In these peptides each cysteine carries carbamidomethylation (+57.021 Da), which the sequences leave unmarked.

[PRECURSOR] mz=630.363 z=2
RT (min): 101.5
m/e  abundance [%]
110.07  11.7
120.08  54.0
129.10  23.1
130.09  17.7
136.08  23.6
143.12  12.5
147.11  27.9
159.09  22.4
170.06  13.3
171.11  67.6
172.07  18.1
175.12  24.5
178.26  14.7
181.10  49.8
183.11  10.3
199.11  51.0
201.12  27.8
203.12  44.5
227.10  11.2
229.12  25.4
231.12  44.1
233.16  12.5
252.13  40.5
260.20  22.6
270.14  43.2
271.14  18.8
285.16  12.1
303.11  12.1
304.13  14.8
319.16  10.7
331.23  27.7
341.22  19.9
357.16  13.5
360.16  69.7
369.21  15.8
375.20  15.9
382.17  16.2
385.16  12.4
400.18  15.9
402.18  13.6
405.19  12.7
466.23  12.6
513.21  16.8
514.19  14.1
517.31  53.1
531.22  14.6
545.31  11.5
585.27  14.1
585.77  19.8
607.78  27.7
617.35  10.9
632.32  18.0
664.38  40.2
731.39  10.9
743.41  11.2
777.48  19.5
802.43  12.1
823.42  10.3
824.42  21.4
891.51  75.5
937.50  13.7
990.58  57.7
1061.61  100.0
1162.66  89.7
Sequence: PTAVNLFWALK (prob. 99%)
Mods: none
Molecular formula: C62H94N14O14
Explained intensity: 57%
Backbone bonds with an ion: 9 of 10
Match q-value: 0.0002
Fragment ions: imm. F 120.08, y1-H2O 129.10, y1-NH3 130.09, y1 147.11, imm. W 159.09, a2 171.11, b2-H2O 181.10, b2 199.11, b3-H2O 252.13, y2 260.20, b3 270.14, internal AVN 285.16, y3 331.23, a4 341.22, b4 369.21, internal NLF 375.20, internal FWA 405.19, b5-NH3 466.23, y4 517.31, y5 664.38, b7 743.41, y7 891.51, y8 990.58, y9 1061.61, y10 1162.66

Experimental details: The sample was sourced from Moorella thermoacetica ATCC 39073. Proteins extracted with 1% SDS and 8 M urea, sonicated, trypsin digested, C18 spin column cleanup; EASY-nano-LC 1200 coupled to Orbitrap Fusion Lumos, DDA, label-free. Recorded for this sample: strain: ATCC 39073. The sample was digested using trypsin. The measurements used Orbitrap Fusion Lumos as the mass spectrometer and HCD for fragmentation.